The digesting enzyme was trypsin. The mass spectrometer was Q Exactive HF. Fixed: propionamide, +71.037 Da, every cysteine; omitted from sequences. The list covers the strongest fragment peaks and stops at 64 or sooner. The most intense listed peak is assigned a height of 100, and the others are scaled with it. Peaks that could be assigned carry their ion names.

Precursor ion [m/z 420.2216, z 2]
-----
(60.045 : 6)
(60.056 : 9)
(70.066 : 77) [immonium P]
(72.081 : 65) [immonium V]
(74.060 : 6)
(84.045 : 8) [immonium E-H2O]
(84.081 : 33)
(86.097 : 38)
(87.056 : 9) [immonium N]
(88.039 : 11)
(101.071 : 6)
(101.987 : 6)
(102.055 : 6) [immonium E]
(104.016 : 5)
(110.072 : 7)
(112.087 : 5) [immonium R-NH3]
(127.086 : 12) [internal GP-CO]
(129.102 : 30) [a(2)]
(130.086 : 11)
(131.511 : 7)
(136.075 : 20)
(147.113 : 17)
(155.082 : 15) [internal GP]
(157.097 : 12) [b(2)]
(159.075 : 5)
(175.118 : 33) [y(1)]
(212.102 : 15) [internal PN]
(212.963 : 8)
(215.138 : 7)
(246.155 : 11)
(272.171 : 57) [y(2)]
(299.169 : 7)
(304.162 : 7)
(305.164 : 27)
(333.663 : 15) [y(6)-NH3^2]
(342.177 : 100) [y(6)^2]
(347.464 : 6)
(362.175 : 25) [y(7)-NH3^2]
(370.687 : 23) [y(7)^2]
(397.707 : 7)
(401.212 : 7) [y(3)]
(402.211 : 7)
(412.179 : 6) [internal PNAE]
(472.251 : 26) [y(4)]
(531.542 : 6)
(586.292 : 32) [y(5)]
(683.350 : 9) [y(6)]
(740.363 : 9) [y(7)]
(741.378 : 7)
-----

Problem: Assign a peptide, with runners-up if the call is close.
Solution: VGPNAEPR (99%)

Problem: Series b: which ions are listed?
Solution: b2.